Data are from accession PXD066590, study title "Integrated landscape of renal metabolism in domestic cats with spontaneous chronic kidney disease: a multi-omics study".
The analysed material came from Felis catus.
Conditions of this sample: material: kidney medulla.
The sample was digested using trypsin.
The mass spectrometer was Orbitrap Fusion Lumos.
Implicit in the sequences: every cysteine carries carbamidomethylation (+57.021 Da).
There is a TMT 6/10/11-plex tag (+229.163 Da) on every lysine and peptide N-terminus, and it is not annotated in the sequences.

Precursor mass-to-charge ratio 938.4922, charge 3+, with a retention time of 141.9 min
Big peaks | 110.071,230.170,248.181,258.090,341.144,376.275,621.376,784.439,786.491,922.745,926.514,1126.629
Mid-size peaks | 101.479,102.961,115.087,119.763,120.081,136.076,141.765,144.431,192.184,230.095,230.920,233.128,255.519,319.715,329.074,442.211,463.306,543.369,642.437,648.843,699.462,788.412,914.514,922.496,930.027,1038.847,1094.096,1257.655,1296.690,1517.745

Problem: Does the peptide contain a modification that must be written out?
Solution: No, nothing to report.

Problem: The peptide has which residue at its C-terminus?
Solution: It is lysine (K).

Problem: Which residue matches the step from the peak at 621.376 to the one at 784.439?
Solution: They sit 163.063 apart, and that matches tyrosine (Y) (residue mass 163.063).

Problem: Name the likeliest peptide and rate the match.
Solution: IVTVGSPAGDMPYPCLAAYGTSK
Estimated probability: 0.99

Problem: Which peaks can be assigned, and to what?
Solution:
376.275: y1
463.306: y2
621.376: y4
784.439: y5
926.514: y7
1296.690: y10
648.843: y10++
543.369: b3
642.437: b4
699.462: b5
786.491: b6
1126.629: b10
230.095: int PC-CO
258.090: int PC
341.144: int PAGD
442.211: int PCLA
136.076: immonium Y
230.170: intact tag

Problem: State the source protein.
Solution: 11-beta-hydroxysteroid dehydrogenase type 2 (HSD11B2, A0ABI7W842), residues 214 to 236.

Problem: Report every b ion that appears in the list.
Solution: b3, b4, b5, b6 and b10.